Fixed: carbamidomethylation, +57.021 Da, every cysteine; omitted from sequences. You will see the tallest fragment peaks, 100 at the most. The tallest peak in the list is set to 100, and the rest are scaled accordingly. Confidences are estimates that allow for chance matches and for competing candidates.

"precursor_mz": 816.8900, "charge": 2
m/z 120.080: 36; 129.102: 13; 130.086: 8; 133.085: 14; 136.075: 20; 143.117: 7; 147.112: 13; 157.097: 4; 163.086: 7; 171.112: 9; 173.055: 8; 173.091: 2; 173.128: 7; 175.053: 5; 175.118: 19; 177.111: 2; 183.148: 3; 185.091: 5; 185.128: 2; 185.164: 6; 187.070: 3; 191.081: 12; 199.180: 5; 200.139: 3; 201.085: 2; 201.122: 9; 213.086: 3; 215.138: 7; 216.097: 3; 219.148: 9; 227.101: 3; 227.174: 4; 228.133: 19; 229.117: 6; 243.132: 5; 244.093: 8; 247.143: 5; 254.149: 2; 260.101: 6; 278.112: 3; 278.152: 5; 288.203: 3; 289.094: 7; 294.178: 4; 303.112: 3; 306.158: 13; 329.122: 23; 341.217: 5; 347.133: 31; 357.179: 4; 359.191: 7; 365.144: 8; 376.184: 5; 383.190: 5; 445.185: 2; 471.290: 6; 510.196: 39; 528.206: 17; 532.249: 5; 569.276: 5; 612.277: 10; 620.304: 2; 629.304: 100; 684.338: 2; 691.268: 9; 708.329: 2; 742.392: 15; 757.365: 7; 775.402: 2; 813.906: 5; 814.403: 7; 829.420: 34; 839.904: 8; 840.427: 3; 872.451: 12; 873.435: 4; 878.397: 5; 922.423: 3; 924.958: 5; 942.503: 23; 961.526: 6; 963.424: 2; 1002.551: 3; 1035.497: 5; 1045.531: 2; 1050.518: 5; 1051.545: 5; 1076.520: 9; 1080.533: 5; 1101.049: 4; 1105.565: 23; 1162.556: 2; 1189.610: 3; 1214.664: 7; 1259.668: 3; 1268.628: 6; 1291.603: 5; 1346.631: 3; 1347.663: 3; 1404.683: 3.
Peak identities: 175.118: y1 | 306.158: y2 | 532.249: y4 | 629.304: y5 | 742.392: y6 | 829.420: y7 | 942.503: y8 | 1105.565: y9 | 1268.628: y10 | 191.081: b1 | 278.112: b2 | 365.144: b3 | 528.206: b4 | 691.268: b5 | 612.277: y5-NH3 | 260.101: b2-H2O | 347.133: b3-H2O | 510.196: b4-H2O | 163.086: a1 | 173.128: internal LS-CO | 201.122: internal LS | 227.101: internal PE | 120.080: immonium F | 136.075: immonium Y
Interpretation: (carb)-FSSYYLSLPPEMR
Reliability: 99%
Mods: carbamylation on the N-terminus | Chemical formula: C75H109N17O22S | Monoisotopic mass: 1631.7654 Da | Matched intensity: 53% | Source protein: Asparagine synthetase [glutamine-hydrolyzing] (ASNS, P08243) | Position in protein: 425-437 | Organism: Homo sapiens

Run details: Sample organism: Homo sapiens. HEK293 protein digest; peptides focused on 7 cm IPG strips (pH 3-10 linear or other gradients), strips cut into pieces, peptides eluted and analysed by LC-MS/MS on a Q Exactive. Conditions of this sample: run type: fraction series; strain: HEK293; material: cells; dose: 1 mg peptide; fraction: 01. Proteolysis: trypsin. Fragmentation type: HCD.